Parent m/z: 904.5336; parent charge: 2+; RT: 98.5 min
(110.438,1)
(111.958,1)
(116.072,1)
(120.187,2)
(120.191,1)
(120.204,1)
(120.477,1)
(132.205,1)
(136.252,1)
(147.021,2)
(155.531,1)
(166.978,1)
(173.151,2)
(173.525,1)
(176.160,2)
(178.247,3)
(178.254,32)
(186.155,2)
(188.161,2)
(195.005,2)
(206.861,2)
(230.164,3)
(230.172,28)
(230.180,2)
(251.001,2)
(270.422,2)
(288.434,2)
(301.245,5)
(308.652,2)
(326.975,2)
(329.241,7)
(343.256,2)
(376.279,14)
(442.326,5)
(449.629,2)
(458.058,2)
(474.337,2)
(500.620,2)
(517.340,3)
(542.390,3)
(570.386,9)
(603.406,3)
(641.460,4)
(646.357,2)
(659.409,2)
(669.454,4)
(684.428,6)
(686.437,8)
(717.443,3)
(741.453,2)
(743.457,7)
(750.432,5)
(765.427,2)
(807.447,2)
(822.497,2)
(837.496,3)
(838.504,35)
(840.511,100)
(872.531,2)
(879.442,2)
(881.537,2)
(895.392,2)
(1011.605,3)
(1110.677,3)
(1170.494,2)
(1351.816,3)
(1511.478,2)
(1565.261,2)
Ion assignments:
mz,ion
376.279,y1
603.406,y3
329.241,b1
442.326,b2
570.386,b3
669.454,b4
881.537,b6-CH4SO
301.245,a1
542.390,a3
641.460,a4
872.531,precursor-CH4SO²⁺
230.172,tag ion
Candidates, best first:
* [+229.1629]-VLQVM[+15.9949]ELM[+15.9949]NLK[+229.1629] (0.90)
Modifications: a TMT 6/10/11-plex tag on the N-terminus, oxidation on M5, oxidation on M8 and a TMT 6/10/11-plex tag on K11; Formula: C74[13C]8H144N16[15N]2O22S2; Calculated mass: 1807.0353 Da; Intensity explained: 23%; Cleavages seen: 6 of 10; Measured neutral mass: 1807.053 Da

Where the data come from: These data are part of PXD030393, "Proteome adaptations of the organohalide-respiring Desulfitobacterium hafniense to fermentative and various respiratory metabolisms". In terms of species, the sample is from Desulfitobacterium hafniense DCB-2. Sample details: strain: DCB-2; material: cells; extract: OFF-Gel peptide fraction; fraction: 07. The digesting enzyme was trypsin. Tandem mass spectra were obtained on Orbitrap Fusion Lumos by means of HCD fragmentation.